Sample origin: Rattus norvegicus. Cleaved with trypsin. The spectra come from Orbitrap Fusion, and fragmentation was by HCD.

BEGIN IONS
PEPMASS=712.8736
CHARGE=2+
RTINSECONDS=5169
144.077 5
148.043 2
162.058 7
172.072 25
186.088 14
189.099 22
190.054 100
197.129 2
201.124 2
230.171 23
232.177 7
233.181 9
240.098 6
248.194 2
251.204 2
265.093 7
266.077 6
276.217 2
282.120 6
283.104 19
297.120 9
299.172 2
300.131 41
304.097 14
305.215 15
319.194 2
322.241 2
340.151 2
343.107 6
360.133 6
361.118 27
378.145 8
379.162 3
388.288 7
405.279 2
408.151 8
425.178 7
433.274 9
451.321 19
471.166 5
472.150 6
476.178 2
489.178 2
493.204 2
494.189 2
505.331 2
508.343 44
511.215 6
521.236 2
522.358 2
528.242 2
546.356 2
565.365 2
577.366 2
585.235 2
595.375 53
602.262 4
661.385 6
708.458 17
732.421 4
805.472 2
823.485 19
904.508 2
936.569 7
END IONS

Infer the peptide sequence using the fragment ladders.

The precursor has m/z 712.8736 and charge 2+, which gives a neutral mass of 1423.733 Da.

y ions: C-terminus first, starting mass water plus a proton (19.018):
y1 451.321: +432.303 = K(+304.21)
y2 508.343: +57.022 = G
y3 595.375: +87.032 = S
y4 708.458: +113.083 = L/I
y5 823.485: +115.027 = D
y6 936.569: +113.084 = L/I
From the final y ion to the whole peptide (MH+): 488.17 = an unread stretch

Stepping through the b ions from the N-terminus, beginning from a proton (1.007):
b1 190.054: +189.047 = M(+15.99) with the terminal +42.01
b2 304.097: +114.043 = N
b3 361.118: +57.021 = G
b4 489.178: +128.060 = Q
b5 602.262: +113.084 = L/I

Matched to [Acetyl]-M[Oxidation]NGQLDLSGK[TMTpro], 1423.730 Da calc. Note that the steps do not separate L from I.

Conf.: 0.99
Annotated peaks: 451.321 = y1, 508.343 = y2, 595.375 = y3, 708.458 = y4, 823.485 = y5, 936.569 = y6, 190.054 = b1, 304.097 = b2, 361.118 = b3, 489.178 = b4, 602.262 = b5, 577.366 = y3-H2O, 805.472 = y5-H2O, 240.098 = b2-CH4SO, 297.120 = b3-CH4SO, 343.107 = b3-H2O, 425.178 = b4-CH4SO, 471.166 = b4-H2O, 472.150 = b4-NH3, 585.235 = b5-NH3, 162.058 = a1, 144.077 = int NG-CO, 172.072 = int NG, 186.088 = int GQ, 201.124 = int LS, 299.172 = int GQL, 300.131 = int NGQ, 305.215 = cleaved tag